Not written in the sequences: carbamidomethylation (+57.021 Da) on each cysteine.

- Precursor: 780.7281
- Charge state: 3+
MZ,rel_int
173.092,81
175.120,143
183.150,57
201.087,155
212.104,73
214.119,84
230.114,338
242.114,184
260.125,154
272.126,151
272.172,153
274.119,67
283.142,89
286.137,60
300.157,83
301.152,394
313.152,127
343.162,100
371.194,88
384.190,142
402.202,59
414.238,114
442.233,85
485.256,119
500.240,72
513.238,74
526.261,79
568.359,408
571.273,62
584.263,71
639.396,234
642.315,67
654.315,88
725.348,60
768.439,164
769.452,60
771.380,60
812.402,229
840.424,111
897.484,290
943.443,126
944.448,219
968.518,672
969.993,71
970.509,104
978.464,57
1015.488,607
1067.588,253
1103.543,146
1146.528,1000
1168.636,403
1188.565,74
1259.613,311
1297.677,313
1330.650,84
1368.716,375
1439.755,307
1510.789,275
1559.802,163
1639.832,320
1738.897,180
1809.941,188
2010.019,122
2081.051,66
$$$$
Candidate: TGTAAEAVEAAAETVAEEAPAKPR
Estimated confidence: high
Formula: C98H162N28O38; Precursor mass error: +0.8 ppm; Matched intensity: 61%; Protein match: RNA helicase (cshA, A0ABY3Z3Z7); Location: 619-642; Organism: Streptomyces rimosus; Measured neutral mass: 2339.162 Da; Order not shown by the fragments: T1-T3, P20-K22
Fragment annotation:
y1: 175.120
y2: 272.172
y5: 568.359
y6: 639.396
y7: 768.439
y8: 897.484
y9: 968.518
y10: 1067.588
y11: 1168.636
y12: 1297.677
y13: 1368.716
y14: 1439.755
y15: 1510.789
y16: 1639.832
y17: 1738.897
y18: 1809.941
y19²⁺: 969.993
y20: 2010.019
y21: 2081.051
b3: 260.125
b5: 402.202
b3-H2O: 242.114
b4-H2O: 313.152
b5-H2O: 384.190
TA internal: 173.092
AE internal: 201.087
GTA-H2O internal: 212.104
AAA internal: 214.119
GTA internal: 230.114
AAE internal: 272.126
EAV internal: 300.157
GTAA internal: 301.152
AAEA internal: 343.162
AEAV internal: 371.194

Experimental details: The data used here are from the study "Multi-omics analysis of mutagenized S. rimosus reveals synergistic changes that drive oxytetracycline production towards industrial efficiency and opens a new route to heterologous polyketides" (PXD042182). Origin (species): Streptomyces rimosus subsp. rimosus. Sample details: material: cells. Digestion enzyme: trypsin. Data were collected on Q Exactive HF. Peaks come from MaxQuant's processed lists, in which most multiply charged fragments are given as 1+.